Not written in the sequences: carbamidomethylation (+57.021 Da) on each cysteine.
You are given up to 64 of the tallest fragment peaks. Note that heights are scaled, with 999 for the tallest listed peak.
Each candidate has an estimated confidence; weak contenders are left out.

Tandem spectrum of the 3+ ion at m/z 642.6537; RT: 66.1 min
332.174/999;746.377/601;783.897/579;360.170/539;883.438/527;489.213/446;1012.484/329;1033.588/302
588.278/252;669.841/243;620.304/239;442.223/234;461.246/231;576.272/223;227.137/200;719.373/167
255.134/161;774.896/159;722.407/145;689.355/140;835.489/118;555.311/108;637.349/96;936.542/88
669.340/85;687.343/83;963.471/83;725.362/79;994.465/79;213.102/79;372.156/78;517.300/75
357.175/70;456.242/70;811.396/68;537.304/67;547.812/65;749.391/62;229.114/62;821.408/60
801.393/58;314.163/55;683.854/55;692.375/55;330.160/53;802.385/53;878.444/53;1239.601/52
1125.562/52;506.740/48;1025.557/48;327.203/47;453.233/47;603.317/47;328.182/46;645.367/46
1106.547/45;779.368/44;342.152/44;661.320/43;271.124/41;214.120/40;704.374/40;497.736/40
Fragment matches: 214.120 internal VN | 327.203 internal VNL | 332.174 a2 | 357.175 internal NLE | 360.170 b2 | 442.223 y8(2+) | 456.242 internal VNLE | 461.246 y4 | 489.213 b3 | 497.736 y9-18(2+) | 506.740 y9(2+) | 576.272 y5 | 588.278 b4 | 620.304 y11(2+) | 661.320 y12-17(2+) | 669.340 b5-18 | 669.841 y12(2+) | 687.343 b5 | 689.355 y6 | 719.373 y13(2+) | 746.377 y7 | 774.896 y14-18(2+) | 783.897 y14(2+) | 801.393 b6 | 883.438 y8 | 963.471 p(2+) | 994.465 y9-18 | 1012.484 y9 | 1125.562 y10 | 1239.601 y11
Proposed peptide: [+26.0157]-FWEVVNLEHGIDQTGR (confidence 80%)
Neutral mass: 1924.939 Da

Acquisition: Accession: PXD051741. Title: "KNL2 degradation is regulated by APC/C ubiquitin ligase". Taxonomy: Arabidopsis thaliana. Recorded for this sample: extract: IgG bead affinity purification, in-gel tryptic digest. The peptides result from digestion with trypsin. The data come from maXis.